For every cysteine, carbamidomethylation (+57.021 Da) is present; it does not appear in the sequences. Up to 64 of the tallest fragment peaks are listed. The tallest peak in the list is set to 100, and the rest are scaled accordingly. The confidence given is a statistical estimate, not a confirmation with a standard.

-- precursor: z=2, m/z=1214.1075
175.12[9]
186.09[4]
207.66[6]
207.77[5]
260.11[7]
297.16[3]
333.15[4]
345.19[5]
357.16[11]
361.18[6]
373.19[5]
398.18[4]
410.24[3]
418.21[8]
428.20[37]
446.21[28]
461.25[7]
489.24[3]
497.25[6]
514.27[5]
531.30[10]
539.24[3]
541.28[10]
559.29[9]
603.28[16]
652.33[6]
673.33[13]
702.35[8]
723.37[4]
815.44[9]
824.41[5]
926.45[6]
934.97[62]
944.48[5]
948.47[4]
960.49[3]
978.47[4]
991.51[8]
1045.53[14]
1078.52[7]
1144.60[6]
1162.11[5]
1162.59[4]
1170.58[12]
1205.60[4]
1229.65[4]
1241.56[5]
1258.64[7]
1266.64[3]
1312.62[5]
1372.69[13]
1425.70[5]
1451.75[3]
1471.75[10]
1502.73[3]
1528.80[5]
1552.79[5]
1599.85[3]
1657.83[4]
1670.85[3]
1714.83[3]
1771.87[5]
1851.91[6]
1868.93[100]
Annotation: 175.12 -> y1+ +R | 361.18 -> y3+ +GE | 489.24 -> y4+ +Q | 603.28 -> y5+ +N | 702.35 -> y6+ +V | 815.44 -> y7+ +L | 944.48 -> y8+ +E | 1045.53 -> y9+ +T | 1144.60 -> y10+ +V | 1258.64 -> y11+ +N | 1372.69 -> y12+ +N | 1471.75 -> y13+ +V | 1657.83 -> y14+ +W | 1714.83 -> y15+ +G | 1771.87 -> y16+ +G | 1868.93 -> y17+ +P | 934.97 -> y17++ | 991.51 -> y18++ +I | 1170.58 -> y22++ | 446.21 -> b5+ | 559.29 -> b6+ +I | 1851.91 -> y17-NH3+ | 357.16 -> b4-H2O+ | 428.20 -> b5-H2O+ | 541.28 -> b6-H2O+ | 418.21 -> a5+ | 531.30 -> a6+ | 1205.60 -> precursor-NH3++ | 186.09 -> int(QG) | 260.11 -> int(MGA) | 373.19 -> int(MGAI) | 398.18 -> int(PGGW) | 497.25 -> int(PGGWV)
Proposed peptide: SVMGAIPGGWVNNVTELVNQGER
Estimated probability: 0.99
Could also be: none found
Mods: none
Elemental formula: C104H167N31O34S
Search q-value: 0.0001
Observed mass: 2426.200 Da

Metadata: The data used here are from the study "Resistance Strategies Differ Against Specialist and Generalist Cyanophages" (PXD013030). The sample: organism: Synechococcus; treatment: cyanophage infection. For digestion, trypsin was used. Instrument = Q Exactive; fragmentation = HCD.